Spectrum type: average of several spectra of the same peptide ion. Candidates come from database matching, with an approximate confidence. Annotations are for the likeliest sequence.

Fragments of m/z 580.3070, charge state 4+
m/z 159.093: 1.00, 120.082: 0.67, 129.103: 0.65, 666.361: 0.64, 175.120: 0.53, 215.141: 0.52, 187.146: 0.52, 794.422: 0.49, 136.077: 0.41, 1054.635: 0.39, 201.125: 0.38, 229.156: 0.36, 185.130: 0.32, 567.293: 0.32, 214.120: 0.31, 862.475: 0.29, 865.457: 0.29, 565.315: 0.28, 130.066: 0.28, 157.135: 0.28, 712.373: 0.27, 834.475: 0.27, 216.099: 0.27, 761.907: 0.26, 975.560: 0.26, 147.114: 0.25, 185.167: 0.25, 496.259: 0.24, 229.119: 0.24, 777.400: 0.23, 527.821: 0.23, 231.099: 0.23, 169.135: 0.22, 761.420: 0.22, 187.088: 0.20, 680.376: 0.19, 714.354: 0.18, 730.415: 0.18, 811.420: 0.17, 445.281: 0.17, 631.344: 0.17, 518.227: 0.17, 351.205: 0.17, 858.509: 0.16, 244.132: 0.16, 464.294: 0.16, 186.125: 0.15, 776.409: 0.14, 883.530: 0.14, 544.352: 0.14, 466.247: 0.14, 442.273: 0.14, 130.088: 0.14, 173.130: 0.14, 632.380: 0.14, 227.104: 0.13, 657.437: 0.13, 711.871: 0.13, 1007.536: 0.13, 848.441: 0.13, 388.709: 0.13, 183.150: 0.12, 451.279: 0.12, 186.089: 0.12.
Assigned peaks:
175.120 → y1 +R
631.344 → y5
730.415 → y6 +V
858.509 → y7 +K
1054.635 → y9 +PV
527.821 → y9^2+
201.125 → b2 +VT
173.130 → a2
136.077 → imm(Y)
Proposed sequence: VTDYLQMGQEVPVKVLEVDR
Confidence in the match: 0.90
PTMs: none
Molecular formula: C102H168N26O33S
Monoisotopic mass: 2317.1988 Da
Protein match: Polyribonucleotide nucleotidyltransferase (pnp, P05055)
Residues: 662-681
Taxon: Escherichia coli

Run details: In terms of species, the sample is from Escherichia coli. The spectra were recorded with HCD fragmentation.